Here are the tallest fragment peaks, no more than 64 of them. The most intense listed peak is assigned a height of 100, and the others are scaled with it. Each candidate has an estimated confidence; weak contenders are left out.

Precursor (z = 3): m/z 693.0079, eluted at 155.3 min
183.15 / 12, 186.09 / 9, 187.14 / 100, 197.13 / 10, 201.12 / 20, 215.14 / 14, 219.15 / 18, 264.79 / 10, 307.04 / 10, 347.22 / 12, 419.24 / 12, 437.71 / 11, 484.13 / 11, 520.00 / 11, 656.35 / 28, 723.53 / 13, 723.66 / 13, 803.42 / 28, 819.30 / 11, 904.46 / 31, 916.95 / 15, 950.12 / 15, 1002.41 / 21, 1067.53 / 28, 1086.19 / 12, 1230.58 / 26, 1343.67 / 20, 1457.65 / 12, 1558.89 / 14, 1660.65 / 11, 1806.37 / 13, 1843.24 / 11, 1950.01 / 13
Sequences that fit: {"TIM(ox)GLDSLYYTFSSHGIR": "strong"}
Elemental formula: C93H141N23O29S
Monoisotopic mass: 2075.9986 Da
Precursor error: +1.6 ppm
Bond coverage: 7 of 17
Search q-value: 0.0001
Source protein: Manganese-dependent ADP-ribose/CDP-alcohol diphosphatase (CT2092, Q8KAR4)
Taxon: Chlorobaculum tepidum
Neutral mass: 2076.002 Da
Stretches of unproven order: T1-I2, M3-S7, S13-R18
Annotation: 656.35 -> y6 | 803.42 -> y7 | 904.46 -> y8 | 1067.53 -> y9 | 1230.58 -> y10 | 1343.67 -> y11 | 215.14 -> b2 | 197.13 -> b2-18 | 187.14 -> a2 | 201.12 -> int. SL

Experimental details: Species of origin: Chlorobaculum tepidum TLS. Experimental condition: material: whole cell lysate; time: 20 hours post incubation. Proteins were cut into peptides with trypsin. MS/MS fragmentation: HCD.